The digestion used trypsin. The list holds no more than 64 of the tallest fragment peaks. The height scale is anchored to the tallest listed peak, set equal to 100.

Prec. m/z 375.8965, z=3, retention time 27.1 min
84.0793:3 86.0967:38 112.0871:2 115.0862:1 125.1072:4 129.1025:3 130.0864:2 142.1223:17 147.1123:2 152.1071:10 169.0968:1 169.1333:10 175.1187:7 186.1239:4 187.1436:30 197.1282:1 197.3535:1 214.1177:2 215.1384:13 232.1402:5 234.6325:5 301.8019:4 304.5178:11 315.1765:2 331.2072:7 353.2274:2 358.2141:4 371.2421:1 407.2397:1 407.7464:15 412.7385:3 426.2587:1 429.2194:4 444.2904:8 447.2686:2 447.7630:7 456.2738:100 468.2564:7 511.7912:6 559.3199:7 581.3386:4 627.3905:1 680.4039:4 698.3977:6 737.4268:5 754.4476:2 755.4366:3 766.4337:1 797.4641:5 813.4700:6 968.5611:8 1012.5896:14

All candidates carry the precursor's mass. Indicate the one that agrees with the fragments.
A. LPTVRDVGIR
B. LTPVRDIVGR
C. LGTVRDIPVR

B, namely LTPVRDIVGR. Matched b and y ions stand at 6 for A, 10 for B and 5 for C.

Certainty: near certain, 99%
Assignments:
y1	175.1187
y2	232.1402
y3	331.2072
y4	444.2904
y5	559.3199
y6++	358.2141
y7++	407.7464
y8++	456.2738
y8+++	304.5178
y9	1012.5896
b2	215.1384
y6-NH3	698.3977
y7-NH3	797.4641
y8-H2O++	447.2686
y8-NH3++	447.7630
b2-H2O	197.1282
a2	187.1436
internal PVR	353.2274
internal PVRD	468.2564
internal PVRDI	581.3386
internal PVRDIV	680.4039
imm L/I	86.0967
imm R-NH3	112.0871